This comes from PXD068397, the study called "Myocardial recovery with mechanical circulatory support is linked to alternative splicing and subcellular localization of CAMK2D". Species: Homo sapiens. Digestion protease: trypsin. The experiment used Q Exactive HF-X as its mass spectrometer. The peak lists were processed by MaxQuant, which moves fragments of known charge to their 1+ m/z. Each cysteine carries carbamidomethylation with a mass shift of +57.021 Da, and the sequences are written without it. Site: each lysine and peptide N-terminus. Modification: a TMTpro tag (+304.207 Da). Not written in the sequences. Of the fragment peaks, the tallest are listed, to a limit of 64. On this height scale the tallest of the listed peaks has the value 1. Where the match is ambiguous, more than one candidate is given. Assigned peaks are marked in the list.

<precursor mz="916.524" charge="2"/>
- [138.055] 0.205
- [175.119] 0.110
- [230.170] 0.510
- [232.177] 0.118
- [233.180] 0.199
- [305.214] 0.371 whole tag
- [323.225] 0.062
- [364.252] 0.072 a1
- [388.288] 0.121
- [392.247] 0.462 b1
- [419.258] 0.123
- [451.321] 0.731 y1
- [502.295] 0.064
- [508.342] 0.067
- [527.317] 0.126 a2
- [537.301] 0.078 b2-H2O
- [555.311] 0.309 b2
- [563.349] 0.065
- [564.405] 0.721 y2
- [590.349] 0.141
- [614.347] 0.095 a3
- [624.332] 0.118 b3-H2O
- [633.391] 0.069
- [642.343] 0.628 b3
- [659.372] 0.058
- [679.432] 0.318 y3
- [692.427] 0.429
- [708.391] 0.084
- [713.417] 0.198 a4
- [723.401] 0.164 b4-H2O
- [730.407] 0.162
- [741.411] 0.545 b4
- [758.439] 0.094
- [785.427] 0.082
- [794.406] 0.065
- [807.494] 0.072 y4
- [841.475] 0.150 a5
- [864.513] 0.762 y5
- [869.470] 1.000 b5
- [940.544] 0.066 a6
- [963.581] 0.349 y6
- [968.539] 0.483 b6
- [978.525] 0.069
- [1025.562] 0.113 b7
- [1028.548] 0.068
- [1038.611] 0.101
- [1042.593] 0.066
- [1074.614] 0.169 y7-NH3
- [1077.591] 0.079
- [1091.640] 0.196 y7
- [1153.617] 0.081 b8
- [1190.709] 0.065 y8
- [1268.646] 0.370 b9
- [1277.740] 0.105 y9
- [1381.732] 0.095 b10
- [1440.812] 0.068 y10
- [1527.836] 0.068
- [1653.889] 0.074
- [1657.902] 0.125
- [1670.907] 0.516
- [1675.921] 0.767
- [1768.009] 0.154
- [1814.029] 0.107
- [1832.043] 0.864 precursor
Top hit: SYSVQVGQDLK
Match probability: 0.99
Modifications: only the fixed ones
Elemental formula: C69[13C]14H136N16[15N]4O25
Calculated mass: 1831.0337 Da
Matched intensity: 66%
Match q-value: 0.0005
Protein match: Titin (TTN, Q8WZ42)
Residues: 24165-24175
Protein's organism: Homo sapiens